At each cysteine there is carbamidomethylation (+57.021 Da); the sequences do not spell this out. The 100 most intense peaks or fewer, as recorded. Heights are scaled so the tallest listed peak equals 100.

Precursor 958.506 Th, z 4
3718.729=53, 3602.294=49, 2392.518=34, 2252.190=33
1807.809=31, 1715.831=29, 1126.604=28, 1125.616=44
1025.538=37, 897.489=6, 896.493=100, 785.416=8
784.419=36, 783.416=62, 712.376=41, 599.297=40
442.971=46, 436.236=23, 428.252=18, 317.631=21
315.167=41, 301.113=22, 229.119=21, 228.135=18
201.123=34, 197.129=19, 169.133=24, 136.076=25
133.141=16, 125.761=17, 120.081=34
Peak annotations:
436.24,y3
599.30,y4
712.38,y5
783.42,y6
896.49,y7
1125.62,y9
1025.54,y18++
201.12,b2
315.17,b3
428.25,b4
169.13,internal-PV-CO
197.13,internal-PV
228.14,internal-NI
229.12,internal-DI
301.11,internal-GAGD
120.08,imm. F
136.08,imm. Y
784.42,y6 iso1
785.42,y6 iso2
897.49,y7 iso1
Likeliest peptide: TVNILQDIAEGAGDLTVALPVTGNDEVTQLAIYFNR
ID confidence: 0.90
Modifications: none | Theoretical neutral mass: 3829.9738 Da | Intensity explained: 65% | Cleavages seen: 10 of 35 | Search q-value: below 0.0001 | Precursor neutral mass: 3829.995 Da | Residues the ladder does not order: T1-V2, L5-A18, L19-V27, T28-Q29, F34-R36

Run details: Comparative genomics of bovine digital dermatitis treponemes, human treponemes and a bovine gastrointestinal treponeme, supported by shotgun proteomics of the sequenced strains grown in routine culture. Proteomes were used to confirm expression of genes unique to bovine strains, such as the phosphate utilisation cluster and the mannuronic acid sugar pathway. Protease used: trypsin. Acquisition instrument: Q Exactive.